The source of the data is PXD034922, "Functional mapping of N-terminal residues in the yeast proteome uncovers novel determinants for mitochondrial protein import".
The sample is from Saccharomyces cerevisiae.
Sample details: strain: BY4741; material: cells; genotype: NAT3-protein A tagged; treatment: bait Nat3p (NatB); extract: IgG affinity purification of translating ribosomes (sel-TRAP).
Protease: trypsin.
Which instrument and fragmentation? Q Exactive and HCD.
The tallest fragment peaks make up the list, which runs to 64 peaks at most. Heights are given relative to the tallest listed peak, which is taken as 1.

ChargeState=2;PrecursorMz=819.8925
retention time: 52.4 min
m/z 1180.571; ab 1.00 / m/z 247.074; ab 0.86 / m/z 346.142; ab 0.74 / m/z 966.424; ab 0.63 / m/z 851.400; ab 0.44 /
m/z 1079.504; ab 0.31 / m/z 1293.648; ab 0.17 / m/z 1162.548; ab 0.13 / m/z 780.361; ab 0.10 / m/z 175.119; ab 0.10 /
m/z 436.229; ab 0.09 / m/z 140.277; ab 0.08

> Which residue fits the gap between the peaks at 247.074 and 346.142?
The gap equals 99.068 and corresponds to valine (V), which has a residue mass of 99.068.

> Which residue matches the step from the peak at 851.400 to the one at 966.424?
Measured gap 115.024 versus residue mass 115.027: a match to aspartate (D).

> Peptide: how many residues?
The peptide is 14 residues long.

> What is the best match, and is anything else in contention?
MDVITLDATNENFR
Confidence: 0.99
Close rivals: none found

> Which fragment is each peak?
mz,ion
175.119,y1
436.229,y3
780.361,y6
851.400,y7
966.424,y8
1079.504,y9
1293.648,y11
247.074,b2
346.142,b3
1162.548,y10-18

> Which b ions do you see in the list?
b2 and b3.

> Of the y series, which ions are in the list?
y1, y3, y6, y7, y8, y9 and y11.